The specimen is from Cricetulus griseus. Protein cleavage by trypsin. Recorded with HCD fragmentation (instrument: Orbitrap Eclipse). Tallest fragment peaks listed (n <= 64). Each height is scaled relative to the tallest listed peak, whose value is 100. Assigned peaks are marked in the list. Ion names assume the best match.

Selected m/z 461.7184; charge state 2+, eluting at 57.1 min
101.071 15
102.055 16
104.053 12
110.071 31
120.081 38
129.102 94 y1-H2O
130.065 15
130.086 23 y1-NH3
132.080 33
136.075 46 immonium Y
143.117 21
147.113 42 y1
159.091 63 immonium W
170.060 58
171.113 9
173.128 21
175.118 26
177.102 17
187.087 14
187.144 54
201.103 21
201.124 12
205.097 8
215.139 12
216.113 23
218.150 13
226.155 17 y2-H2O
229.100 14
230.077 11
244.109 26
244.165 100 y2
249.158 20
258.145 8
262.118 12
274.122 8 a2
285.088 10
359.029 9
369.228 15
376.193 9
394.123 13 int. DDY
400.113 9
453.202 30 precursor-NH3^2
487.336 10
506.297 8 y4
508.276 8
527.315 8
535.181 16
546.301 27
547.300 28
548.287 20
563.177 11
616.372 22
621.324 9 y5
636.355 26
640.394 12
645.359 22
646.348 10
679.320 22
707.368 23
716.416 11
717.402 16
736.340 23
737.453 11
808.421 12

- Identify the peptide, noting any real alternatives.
  WDDYVPK
Probability: 99%